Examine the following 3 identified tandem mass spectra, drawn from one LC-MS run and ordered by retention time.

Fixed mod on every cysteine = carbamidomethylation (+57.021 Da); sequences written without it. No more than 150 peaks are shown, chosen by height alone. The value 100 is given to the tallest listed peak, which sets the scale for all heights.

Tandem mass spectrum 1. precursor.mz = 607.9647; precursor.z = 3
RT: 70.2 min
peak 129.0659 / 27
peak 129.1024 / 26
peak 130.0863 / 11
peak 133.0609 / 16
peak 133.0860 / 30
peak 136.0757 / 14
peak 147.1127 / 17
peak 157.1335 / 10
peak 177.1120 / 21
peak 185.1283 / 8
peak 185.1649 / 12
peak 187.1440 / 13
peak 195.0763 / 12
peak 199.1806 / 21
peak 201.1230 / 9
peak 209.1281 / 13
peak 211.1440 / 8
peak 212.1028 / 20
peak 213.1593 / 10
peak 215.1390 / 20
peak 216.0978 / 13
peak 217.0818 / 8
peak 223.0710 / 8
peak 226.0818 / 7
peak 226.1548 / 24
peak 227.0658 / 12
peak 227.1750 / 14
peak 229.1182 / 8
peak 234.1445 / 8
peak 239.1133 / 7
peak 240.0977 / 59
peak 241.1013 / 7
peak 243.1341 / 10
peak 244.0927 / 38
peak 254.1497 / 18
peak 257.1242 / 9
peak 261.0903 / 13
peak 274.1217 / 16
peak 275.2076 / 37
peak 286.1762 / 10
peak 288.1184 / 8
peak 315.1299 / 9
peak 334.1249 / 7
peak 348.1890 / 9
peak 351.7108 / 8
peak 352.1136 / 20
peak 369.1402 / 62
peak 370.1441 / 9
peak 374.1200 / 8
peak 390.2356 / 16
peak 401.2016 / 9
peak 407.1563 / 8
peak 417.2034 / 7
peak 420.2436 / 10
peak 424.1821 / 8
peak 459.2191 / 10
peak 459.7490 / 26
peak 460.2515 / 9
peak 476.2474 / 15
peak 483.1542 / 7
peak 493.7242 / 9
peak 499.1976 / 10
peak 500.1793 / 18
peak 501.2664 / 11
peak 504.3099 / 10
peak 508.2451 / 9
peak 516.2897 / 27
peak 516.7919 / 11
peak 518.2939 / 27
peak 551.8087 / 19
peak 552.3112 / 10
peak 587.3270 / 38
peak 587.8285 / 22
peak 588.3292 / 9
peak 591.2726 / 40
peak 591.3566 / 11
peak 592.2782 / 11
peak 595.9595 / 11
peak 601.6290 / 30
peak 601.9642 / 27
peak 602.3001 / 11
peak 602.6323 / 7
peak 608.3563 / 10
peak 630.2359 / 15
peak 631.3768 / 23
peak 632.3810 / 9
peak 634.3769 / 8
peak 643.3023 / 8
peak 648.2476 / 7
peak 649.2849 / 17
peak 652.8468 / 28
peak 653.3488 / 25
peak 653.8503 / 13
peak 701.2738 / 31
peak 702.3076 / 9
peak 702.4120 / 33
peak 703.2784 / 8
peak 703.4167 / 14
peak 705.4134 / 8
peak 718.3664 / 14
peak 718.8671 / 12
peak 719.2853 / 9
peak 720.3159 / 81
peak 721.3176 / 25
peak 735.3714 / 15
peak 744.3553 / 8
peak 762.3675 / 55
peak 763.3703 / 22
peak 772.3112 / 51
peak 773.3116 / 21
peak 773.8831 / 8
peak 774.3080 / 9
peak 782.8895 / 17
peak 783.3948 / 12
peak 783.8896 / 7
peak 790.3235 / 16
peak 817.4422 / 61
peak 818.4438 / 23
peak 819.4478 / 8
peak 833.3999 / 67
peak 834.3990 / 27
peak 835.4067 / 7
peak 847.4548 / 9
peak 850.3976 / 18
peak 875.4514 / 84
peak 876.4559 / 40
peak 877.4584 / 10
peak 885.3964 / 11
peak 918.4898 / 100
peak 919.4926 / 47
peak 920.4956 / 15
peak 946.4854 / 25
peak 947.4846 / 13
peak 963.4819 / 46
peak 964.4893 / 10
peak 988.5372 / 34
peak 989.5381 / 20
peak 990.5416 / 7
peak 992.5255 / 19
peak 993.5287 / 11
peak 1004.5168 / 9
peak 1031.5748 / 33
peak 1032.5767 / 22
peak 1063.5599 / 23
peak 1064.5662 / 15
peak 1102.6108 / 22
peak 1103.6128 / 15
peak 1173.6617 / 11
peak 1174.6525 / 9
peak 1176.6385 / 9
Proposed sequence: QQEMMAALTDAIQDKK at M+1, probability 0.90
Bond coverage: 14 of 15
Peak annotations: 918.4898 = y8 | 369.1402 = b3-NH3 | 817.4422 = y7 | 240.0977 = b2-NH3 | 772.3112 = b7-H2O | 919.4926 = y8 isotope | 587.3270 = y11++ | 244.0927 = internal QD | 275.2076 = y2 | 702.4120 = y6 | 1031.5748 = y9 | 701.2738 = b6-H2O | 601.6290 = precursor-H2O+++ | 652.8468 = y12++ | 601.9642 = precursor-H2O+++ isotope | 518.2939 = y4 | 516.2897 = y9++ | 459.7490 = y8++ | 129.1024 = y1-H2O | 653.3488 = y12++ isotope | 631.3768 = y5 | 818.4438 = y7 isotope | 1032.5767 = y9 isotope | 587.8285 = y11++ isotope | 1102.6108 = y10 | 773.3116 = b7-H2O isotope | 215.1390 = internal LT | 551.8087 = y10++ | 500.1793 = b4-NH3 | 782.8895 = y14++ | 147.1127 = y1 | 274.1217 = internal MAA | 790.3235 = b7 | 390.2356 = y3 | 920.4956 = y8 2nd isotope | 1103.6128 = y10 isotope | 630.2359 = b5-H2O | 718.3664 = y13++ | 703.4167 = y6 isotope | 187.1440 = internal LT-CO | 216.0978 = internal QD-CO | 261.0903 = internal EM | 653.8503 = y12++ 2nd isotope | 718.8671 = y13++ isotope | 783.3948 = y14++ isotope | 885.3964 = b8-H2O | 130.0863 = y1-NH3 | 602.3001 = precursor-H2O+++ 2nd isotope | 516.7919 = y9++ isotope | 501.2664 = y4-NH3 | 552.3112 = y10++ isotope | 157.1335 = internal AL-CO | 286.1762 = internal ALT | 499.1976 = b4-H2O | 401.2016 = internal ALTD | 774.3080 = b7-H2O 2nd isotope | 588.3292 = y11++ 2nd isotope | 257.1242 = b2 | 370.1441 = b3-NH3 isotope | 460.2515 = y8++ isotope | 632.3810 = y5 isotope | 719.2853 = b6 | 288.1184 = internal TDA | 185.1283 = internal AL | 217.0818 = internal TD | 351.7108 = y6++ | 819.4478 = y7 2nd isotope | 773.8831 = y14-H2O++ | 239.1133 = b2-H2O | 648.2476 = b5 | 334.1249 = internal MMA | 783.8896 = y14++ 2nd isotope | 241.1013 = b2-NH3 isotope | 602.6323 = precursor-H2O+++ 3rd isotope

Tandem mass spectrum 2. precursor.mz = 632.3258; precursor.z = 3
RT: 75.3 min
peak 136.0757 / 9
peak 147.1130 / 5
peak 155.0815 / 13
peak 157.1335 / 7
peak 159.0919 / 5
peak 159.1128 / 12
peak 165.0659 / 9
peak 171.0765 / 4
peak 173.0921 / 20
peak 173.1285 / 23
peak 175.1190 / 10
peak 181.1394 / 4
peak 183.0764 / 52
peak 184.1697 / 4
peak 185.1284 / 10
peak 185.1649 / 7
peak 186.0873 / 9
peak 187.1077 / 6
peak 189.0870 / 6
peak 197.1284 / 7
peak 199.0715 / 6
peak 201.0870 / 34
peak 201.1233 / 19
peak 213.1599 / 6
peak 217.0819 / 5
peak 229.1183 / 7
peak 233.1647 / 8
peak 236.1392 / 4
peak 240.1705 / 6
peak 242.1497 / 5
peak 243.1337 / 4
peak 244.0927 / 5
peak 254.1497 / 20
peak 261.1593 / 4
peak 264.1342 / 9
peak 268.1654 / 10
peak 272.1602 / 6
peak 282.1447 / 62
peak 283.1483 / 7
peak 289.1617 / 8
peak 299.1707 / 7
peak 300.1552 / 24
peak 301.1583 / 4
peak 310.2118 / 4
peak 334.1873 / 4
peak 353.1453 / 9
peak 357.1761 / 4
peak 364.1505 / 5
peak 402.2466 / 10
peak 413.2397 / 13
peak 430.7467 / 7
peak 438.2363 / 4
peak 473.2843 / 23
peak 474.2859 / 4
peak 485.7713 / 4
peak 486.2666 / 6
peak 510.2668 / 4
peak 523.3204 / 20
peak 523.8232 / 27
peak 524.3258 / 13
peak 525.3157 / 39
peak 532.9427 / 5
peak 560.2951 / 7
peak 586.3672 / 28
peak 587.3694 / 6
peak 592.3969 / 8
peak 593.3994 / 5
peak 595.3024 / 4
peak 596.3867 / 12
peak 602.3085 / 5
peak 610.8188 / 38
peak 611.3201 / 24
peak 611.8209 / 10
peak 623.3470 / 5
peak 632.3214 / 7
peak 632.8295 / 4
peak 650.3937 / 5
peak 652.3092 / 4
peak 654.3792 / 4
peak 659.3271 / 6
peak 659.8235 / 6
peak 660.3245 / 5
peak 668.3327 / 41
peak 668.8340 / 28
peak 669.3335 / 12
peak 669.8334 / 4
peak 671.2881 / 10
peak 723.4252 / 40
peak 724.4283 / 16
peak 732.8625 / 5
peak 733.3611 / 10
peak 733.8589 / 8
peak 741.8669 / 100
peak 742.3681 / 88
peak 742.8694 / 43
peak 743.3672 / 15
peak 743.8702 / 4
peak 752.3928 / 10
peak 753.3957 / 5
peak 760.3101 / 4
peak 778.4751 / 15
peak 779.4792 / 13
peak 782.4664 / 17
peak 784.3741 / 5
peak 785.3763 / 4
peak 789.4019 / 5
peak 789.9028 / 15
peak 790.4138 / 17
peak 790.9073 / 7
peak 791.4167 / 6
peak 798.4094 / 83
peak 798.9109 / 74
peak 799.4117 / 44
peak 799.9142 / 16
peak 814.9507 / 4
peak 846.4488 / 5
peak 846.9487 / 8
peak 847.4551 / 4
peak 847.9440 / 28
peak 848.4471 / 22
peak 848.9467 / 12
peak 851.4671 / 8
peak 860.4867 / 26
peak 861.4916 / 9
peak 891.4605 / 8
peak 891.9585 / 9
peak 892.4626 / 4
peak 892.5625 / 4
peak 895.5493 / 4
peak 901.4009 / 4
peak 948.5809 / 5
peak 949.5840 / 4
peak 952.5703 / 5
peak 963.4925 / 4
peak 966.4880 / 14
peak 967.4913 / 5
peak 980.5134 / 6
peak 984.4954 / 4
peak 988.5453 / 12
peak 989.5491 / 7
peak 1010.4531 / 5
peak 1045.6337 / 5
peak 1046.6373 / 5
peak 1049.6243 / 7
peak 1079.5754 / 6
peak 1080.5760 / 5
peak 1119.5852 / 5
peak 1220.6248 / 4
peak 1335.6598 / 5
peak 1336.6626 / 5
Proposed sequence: (+42.01)-ASVLFDTMQHHLALNR, probability 0.99
Bond coverage: 15 of 15
Peak annotations: 741.8669 = y12++ | 742.3681 = y12++ isotope | 798.4094 = y13++ | 798.9109 = y13++ isotope | 282.1447 = b3-H2O | 183.0764 = b2-H2O | 799.4117 = y13++ 2nd isotope | 742.8694 = y12++ 2nd isotope | 668.3327 = y11++ | 723.4252 = y6 | 610.8188 = y10++ | 201.0870 = b2 | 847.9440 = y14++ | 586.3672 = y5 | 668.8340 = y11++ isotope | 860.4867 = y7 | 611.3201 = y10++ isotope | 300.1552 = b3 | 473.2843 = y4 | 848.4471 = y14++ isotope | 173.0921 = a2 | 799.9142 = y13++ 3rd isotope | 724.4283 = y6 isotope | 789.9028 = y13-NH3++ | 743.3672 = y12++ 3rd isotope | 413.2397 = b4 | 988.5453 = y8 | 848.9467 = y14++ 2nd isotope | 669.3335 = y11++ 2nd isotope | 159.1128 = internal SV-CO | 185.1284 = internal LA | 733.3611 = y12-NH3++ | 175.1190 = y1 | 611.8209 = y10++ 2nd isotope | 402.2466 = y3 | 861.4916 = y7 isotope | 891.9585 = y15++ isotope | 891.4605 = y15++ | 733.8589 = y12-NH3++ isotope | 289.1617 = y2 | 233.1647 = internal LF-CO | 430.7467 = y7++ | 157.1335 = internal LA-CO | 560.2951 = y9++ | 185.1649 = internal VL-CO | 989.5491 = y8 isotope | 632.3214 = precursor+++ | 299.1707 = internal ALN | 283.1483 = b3-H2O isotope | 659.3271 = y11-H2O++ | 187.1077 = internal SV | 272.1602 = a3 | 213.1599 = internal VL | 189.0870 = internal DT-CO | 659.8235 = y11-H2O++ isotope | 486.2666 = y8-NH3++ | 587.3694 = y5 isotope | 199.0715 = internal DT-H2O | 1119.5852 = y9 | 789.4019 = y13-H2O++ | 732.8625 = y12-H2O++ | 602.3085 = y10-NH3++ | 364.1505 = internal FDT | 1336.6626 = y11 isotope | 1335.6598 = y11 | 217.0819 = internal DT | 660.3245 = y11-H2O++ 2nd isotope | 261.1593 = internal LF | 474.2859 = y4 isotope | 301.1583 = b3 isotope | 669.8334 = y11++ 3rd isotope | 892.4626 = y15++ 2nd isotope | 1220.6248 = y10

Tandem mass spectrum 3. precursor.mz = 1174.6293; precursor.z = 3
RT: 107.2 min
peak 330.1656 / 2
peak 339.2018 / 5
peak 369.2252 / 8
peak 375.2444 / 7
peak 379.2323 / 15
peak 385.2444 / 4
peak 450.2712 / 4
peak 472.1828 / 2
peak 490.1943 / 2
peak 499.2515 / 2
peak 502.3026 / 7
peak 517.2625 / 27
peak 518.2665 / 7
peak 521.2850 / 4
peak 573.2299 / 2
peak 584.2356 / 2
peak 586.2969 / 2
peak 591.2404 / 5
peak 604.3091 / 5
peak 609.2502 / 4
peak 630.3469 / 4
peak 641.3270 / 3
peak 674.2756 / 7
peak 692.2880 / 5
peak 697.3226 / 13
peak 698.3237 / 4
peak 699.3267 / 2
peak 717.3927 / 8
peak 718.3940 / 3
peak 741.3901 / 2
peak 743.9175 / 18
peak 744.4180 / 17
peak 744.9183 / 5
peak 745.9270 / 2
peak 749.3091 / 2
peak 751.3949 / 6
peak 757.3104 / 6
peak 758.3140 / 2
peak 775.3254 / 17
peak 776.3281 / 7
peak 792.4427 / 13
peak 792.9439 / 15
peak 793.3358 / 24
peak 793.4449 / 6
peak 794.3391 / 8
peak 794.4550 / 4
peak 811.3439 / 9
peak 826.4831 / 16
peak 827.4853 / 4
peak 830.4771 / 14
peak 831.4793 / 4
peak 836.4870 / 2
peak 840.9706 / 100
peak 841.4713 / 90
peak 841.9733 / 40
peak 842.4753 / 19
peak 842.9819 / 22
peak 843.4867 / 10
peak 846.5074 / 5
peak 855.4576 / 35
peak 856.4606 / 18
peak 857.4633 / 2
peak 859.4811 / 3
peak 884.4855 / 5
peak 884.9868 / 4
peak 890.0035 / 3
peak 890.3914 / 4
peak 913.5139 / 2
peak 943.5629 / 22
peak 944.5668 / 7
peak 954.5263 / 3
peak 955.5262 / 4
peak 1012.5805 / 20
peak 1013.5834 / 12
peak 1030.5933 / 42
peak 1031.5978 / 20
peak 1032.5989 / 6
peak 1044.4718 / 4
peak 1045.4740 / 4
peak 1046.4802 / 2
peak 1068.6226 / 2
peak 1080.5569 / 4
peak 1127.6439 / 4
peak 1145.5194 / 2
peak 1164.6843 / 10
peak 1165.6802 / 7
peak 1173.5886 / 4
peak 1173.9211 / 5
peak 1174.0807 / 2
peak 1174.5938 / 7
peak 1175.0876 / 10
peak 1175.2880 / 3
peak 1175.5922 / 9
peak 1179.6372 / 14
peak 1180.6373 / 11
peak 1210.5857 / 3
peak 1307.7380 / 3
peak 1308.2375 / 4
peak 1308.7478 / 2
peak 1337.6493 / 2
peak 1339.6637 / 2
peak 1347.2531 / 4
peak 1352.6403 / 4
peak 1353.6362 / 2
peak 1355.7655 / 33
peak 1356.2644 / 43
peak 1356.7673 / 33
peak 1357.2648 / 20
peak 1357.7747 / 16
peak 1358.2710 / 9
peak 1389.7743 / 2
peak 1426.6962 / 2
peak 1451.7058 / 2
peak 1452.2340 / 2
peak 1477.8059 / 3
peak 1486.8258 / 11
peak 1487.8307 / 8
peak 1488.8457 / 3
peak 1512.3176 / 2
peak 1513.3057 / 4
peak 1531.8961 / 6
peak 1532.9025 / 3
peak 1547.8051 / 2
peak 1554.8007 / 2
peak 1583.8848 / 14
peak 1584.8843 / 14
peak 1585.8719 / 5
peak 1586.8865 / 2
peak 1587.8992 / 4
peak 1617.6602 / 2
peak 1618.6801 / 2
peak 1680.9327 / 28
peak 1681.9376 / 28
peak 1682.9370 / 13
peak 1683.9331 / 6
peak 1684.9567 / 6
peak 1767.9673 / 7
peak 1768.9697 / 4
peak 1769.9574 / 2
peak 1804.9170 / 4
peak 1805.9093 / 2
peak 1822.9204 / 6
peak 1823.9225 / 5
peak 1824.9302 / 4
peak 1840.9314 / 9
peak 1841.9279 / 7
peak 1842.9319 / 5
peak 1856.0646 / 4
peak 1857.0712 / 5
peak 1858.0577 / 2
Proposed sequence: DSFSATTTPPPPSQLLLSPPPPLPQVPQLPSEGK at M+1, probability 0.90
Bond coverage: 12 of 33
Peak annotations: 840.9706 = y16++ | 841.4713 = y16++ isotope | 1356.2644 = y26++ isotope | 841.9733 = y16++ 2nd isotope | 855.4576 = y8 | 1356.7673 = y26++ 2nd isotope | 1355.7655 = y26++ | 1681.9376 = y16 isotope | 1680.9327 = y16 | 517.2625 = y5 | 793.3358 = b8-H2O | 1357.2648 = y26++ 3rd isotope | 842.4753 = y16++ 3rd isotope | 743.9175 = y14++ | 856.4606 = y8 isotope | 744.4180 = y14++ isotope | 792.9439 = y15++ isotope | 1179.6372 = y11 | 1584.8843 = y15 isotope | 1583.8848 = y15 | 1682.9370 = y16 2nd isotope | 792.4427 = y15++ | 1180.6373 = y11 isotope | 1486.8258 = y14 | 811.3439 = b8 | 1840.9314 = b18 | 794.3391 = b8-H2O isotope | 1487.8307 = y14 isotope | 1841.9279 = b18 isotope | 1767.9673 = y17 | 502.3026 = internal PPPPL | 518.2665 = y5 isotope | 1822.9204 = b18-H2O | 1683.9331 = y16 3rd isotope | 793.4449 = y15++ 2nd isotope | 884.4855 = y17++ | 339.2018 = internal LPQ | 744.9183 = y14++ 2nd isotope | 1842.9319 = b18 2nd isotope | 591.2404 = b6-H2O | 692.2880 = b7-H2O | 1823.9225 = b18-H2O isotope | 604.3091 = internal PPPPSQ | 609.2502 = b6 | 1347.2531 = y26-NH3++ | 955.5262 = y9 isotope | 1824.9302 = b18-H2O 2nd isotope | 1768.9697 = y17 isotope | 890.3914 = b9-H2O | 630.3469 = y6 | 884.9868 = y17++ isotope | 954.5263 = y9 | 1488.8457 = y14 2nd isotope | 490.1943 = b5-H2O | 499.2515 = y5-H2O | 1389.7743 = y13 | 857.4633 = y8 2nd isotope

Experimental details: The sample was taken from Homo sapiens. The study maps TNF-alpha signaling in A549 human lung carcinoma cells using SILAC-based quantitative proteomics: a phosphoproteome time course, ubiquitin remnant (diGly) profiling after 5 and 15 min TNF-alpha, and temporal pull-downs of the FLAG-TNF receptor signaling complex. A further SILAC pull-down compares the complex after SPATA2 knockdown with control siRNA. Each run holds a mix of SILAC-labelled conditions. The sample: strain: A549; material: cells; treatment: TNF-alpha; extract: FLAG-TNF receptor complex pull-down, in-gel digestion; method: SILAC labelling; fraction: 1. enzyme=trypsin. Spectra were acquired by HCD fragmentation.